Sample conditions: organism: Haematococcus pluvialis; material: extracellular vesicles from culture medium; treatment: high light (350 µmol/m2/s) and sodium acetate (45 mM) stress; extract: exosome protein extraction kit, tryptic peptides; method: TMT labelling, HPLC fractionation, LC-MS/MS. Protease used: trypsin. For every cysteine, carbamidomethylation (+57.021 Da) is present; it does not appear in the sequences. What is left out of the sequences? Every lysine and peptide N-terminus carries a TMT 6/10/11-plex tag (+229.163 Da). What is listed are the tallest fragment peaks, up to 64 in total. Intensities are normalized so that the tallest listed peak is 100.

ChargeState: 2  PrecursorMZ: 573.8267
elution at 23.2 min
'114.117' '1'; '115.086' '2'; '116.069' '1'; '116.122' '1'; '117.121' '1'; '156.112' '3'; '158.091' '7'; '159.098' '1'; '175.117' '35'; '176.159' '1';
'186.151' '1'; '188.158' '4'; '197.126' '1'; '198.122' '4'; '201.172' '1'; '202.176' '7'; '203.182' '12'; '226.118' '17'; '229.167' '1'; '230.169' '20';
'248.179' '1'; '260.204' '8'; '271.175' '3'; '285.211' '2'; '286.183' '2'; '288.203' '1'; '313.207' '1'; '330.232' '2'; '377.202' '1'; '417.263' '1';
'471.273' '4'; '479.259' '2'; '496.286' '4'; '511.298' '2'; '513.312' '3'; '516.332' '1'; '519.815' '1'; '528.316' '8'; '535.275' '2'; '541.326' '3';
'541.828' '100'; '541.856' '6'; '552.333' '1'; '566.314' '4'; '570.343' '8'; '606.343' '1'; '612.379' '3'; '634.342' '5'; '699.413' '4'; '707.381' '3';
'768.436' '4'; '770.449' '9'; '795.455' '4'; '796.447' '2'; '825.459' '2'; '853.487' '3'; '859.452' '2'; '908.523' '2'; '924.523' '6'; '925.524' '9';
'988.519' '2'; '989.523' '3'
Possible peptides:
  M(+15.99)ASVPQIR	confident, 99%
Molecular formula: C46[13C]4H88N13[15N]O14S | Calculated monoisotopic mass: 1145.6430 Da | Error: -3.6 ppm | Explained intensity: 60% | Bond coverage: 6 of 7 | Observed mass: 1145.639 Da | Residues the ladder does not order: P5-Q6
Peak assignments:
541.828 precursor-CH4SO++
175.117 y_1
230.169 tag ion
770.449 y_7
570.343 b_4-CH4SO
158.091 y_1-NH3
634.342 b_4
795.455 b_6-CH4SO
699.413 y_6
496.286 y_4-NH3
471.273 b_3-CH4SO
271.175 y_2-NH3
612.379 y_5
513.312 y_4
859.452 b_6
535.275 b_3
288.203 y_2
606.343 a_4
377.202 b_1